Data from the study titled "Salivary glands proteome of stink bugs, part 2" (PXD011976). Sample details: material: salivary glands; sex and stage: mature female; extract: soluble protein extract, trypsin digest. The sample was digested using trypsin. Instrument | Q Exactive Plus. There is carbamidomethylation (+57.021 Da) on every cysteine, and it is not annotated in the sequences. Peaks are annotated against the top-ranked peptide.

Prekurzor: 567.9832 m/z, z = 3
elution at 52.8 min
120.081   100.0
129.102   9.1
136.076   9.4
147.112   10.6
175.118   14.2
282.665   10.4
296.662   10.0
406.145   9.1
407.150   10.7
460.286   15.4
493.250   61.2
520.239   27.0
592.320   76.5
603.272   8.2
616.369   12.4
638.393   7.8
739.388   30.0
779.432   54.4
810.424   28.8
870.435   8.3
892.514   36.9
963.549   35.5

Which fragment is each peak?
y1 +K 147.112, y5 616.369, y6 +Y 779.432, y7 +I 892.514, y8 +A 963.549, b4 493.250, b5 +V 592.320, b5^2 296.662, b6 +F 739.388, b7 +A 810.424, y1-H2O 129.102, internal-IYDQ 520.239, imm. F 120.081, imm. Y 136.076

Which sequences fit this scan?
HLQNVFAIYDQLLK - high, 99%

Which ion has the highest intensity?
What appears at m/z 120.081 is imm. F, namely the immonium ion of phenylalanine.

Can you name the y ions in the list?
y1, y5, y6, y7 and y8.

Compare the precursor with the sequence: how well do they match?
The theoretical value, m/z 567.9823, yields a relative error of +1.6 ppm.